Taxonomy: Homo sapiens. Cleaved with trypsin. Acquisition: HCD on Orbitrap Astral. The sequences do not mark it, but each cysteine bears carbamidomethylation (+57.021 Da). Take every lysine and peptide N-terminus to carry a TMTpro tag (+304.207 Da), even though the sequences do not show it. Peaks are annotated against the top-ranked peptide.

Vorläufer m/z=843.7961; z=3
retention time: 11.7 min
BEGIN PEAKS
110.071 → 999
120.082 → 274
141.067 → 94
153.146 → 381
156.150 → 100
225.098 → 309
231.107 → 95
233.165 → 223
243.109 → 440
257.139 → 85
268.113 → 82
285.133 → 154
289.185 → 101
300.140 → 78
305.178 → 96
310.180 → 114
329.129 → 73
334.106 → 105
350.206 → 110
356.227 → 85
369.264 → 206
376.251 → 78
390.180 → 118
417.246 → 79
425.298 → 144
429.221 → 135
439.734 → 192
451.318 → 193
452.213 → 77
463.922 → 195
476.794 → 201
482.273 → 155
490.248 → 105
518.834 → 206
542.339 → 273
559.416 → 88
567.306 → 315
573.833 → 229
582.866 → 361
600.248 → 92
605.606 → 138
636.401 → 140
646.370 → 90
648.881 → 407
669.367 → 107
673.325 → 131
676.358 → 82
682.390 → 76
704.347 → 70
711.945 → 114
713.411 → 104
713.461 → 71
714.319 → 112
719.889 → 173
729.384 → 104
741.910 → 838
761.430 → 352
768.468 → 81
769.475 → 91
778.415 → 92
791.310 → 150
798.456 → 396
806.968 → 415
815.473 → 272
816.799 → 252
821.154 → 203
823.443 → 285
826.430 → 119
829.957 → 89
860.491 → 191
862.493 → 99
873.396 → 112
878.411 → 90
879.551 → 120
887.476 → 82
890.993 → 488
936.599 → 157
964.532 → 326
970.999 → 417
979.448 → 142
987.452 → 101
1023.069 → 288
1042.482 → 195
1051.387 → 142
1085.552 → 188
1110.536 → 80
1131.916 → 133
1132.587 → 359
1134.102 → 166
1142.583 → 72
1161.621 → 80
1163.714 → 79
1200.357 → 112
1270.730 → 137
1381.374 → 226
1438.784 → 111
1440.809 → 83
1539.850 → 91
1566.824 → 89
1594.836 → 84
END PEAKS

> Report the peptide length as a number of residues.
The peptide is 17 residues long.

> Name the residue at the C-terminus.
S = serine.

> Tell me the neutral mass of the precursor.
Taking the proton mass 1.00728 off the m/z and then multiplying by 3 gives 2528.366 Da.

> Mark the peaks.
imm H 110.07
imm F 120.08
y2-H2O+ 225.10
y2+ 243.11
b1++ 369.26
y3+ 390.18
b4++ 518.83
b5++ 582.87
b7++ 713.41
b8++ 741.91
b9++ 798.46
b10++ 862.49
b11++ 890.99
b12++ 964.53

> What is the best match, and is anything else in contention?
KLADQCTGLQGFLVFHS (99%)

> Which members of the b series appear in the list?
b1, b4, b5, b7, b8, b9, b10, b11 and b12.

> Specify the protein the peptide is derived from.
Tubulin alpha-1A chain (TUBA1A, Q71U36), residues 124 to 140; it is shared, with other genes numbering 3.

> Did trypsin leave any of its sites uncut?
Uncut after K1; total 1.

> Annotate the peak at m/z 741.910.
At m/z 741.910: b8++, corresponding to the first 8 residues (KLADQCTG), charge 2+.